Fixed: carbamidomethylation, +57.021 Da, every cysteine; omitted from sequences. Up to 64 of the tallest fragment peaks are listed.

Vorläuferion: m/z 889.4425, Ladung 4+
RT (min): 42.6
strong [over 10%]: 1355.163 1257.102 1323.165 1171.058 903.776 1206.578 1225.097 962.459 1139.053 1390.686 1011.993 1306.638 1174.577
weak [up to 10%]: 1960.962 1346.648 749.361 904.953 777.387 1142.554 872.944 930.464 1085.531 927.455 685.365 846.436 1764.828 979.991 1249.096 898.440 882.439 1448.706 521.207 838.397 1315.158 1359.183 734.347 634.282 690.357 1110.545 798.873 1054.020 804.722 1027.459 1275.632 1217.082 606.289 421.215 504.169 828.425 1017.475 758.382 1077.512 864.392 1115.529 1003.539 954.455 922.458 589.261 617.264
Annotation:
685.365	y6-CH4SO
734.347	y11(2+)
749.361	y6
758.382	b7-NH3
798.873	y12(2+)
804.722	y20(3+)
828.425	b8-H2O
838.397	y21(3+)
846.436	b8
864.392	y7
872.944	y14-CH4SO(2+)
903.776	y23(3+)
904.953	y14(2+)
927.455	y24(3+)
930.464	y15-CH4SO(2+)
962.459	y15(2+)
979.991	y16-CH4SO(2+)
1011.993	y16(2+)
1027.459	y8
1085.531	y17(2+)
1110.545	y18-CH4SO(2+)
1139.053	y19-CH4SO(2+)
1142.554	y18(2+)
1171.058	y19(2+)
1174.577	y20-CH4SO(2+)
1206.578	y20(2+)
1225.097	y21-CH4SO(2+)
1257.102	y21(2+)
1306.638	y22(2+)
1323.165	y23-CH4SO(2+)
1346.648	y23-NH3(2+)
1355.163	y23(2+)
1390.686	y24(2+)
Peptide candidates:
* IVLDGYNAPVTAGNFVDLVERHFYDGM(ox)EIQR (prob. 99%)
PTMs: oxidation on M27
Monoisotopic mass: 3553.7300 Da
Intensity explained: 86%
Cleavages seen: 16 of 30
Measured neutral mass: 3553.741 Da
Residues the ladder does not order: I1-N7, L18-V19, R21-F23, G26-R31

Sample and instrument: The biological source of the sample is Arabidopsis thaliana. Conditions of this sample: strain: Col-0; time: 2.5 weeks growth; medium: soil, 16 hour photoperiod. enzyme=trypsin. The mass spectrometer was Q Exactive.